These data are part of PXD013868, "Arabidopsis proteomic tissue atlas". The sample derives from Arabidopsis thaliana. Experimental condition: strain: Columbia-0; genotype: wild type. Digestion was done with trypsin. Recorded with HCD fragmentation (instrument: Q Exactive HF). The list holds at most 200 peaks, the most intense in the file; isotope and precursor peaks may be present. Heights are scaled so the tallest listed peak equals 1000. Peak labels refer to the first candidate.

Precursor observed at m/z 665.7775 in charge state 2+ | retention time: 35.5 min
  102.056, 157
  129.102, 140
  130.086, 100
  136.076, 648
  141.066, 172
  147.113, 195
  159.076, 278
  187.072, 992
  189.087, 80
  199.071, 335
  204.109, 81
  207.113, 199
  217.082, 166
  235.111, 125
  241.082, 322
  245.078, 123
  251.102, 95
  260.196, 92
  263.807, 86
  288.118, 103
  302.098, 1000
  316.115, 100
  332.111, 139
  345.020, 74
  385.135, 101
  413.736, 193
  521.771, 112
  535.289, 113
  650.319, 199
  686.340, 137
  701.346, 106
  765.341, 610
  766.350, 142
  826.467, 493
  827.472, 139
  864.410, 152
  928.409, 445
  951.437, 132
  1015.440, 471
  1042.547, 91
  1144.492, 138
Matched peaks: {"147.113": "y1", "260.196": "y2", "535.289": "y4", "650.319": "y5", "765.341": "y6", "928.409": "y7", "1015.440": "y8", "1144.492": "y9", "187.072": "b2", "316.115": "b3", "129.102": "y1-H2O", "130.086": "y1-NH3", "701.346": "y6-CH4SO", "864.410": "y7-CH4SO", "951.437": "y8-CH4SO", "385.135": "b4-H2O", "159.076": "a2", "288.118": "a3", "189.087": "internal-ES-CO", "199.071": "internal-ES-H2O", "217.082": "internal-ES", "245.078": "internal-DE", "251.102": "internal-SY", "332.111": "internal-DES", "102.056": "immonium E", "136.076": "immonium Y", "766.350": "y6 13C"}
Best match: ADESYDDM(ox)QLK (confidence 0.99)
Modifications: oxidation on M8 | Theoretical neutral mass: 1329.5395 Da | Precursor mass error: +0.7 ppm | Backbone bonds with an ion: 8 of 10 | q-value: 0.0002 | Protein match: Sec1 family domain-containing protein MIP3 (MIP3, F4IP69) | Location: 676-686 | Organism: Arabidopsis thaliana | Residues whose order the peaks leave open: A1-D2, M8-Q9